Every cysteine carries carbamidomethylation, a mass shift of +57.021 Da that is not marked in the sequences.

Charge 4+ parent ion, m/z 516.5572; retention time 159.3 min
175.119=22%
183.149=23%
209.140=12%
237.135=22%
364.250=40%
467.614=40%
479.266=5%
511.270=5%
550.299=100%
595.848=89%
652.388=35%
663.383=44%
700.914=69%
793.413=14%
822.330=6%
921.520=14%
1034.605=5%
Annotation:
ion	m/z
y1	175.119
a2	209.140
b2	237.135
y12+++	467.614
b4	479.266
b5	550.299
y10++	595.848
y11++	652.388
b6	663.383
y12++	700.914
y6	793.413
y7	921.520
y8	1034.605
Top hit: HVIEALPLGVIKDDKFIR
Certainty: 99%
Formula: C96H159N25O25
Calculated monoisotopic mass: 2062.1939 Da
Precursor mass error: +2.8 ppm
Matched intensity: 86%
Cleavages seen: 10 of 17
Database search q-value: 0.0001
Protein: Helicase HerA central domain-containing protein (PP_4448, Q88EL4)
Observed mass: 2062.200 Da

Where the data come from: Sample: Pseudomonas putida KT2440. Sample conditions: strain: PaW85 (KT2440 isogenic); material: whole cells; genotype: truA deletion; medium: M9 glucose + casamino acids; time: mid-log phase. Protein cleavage by trypsin. Spectra from LTQ Orbitrap XL.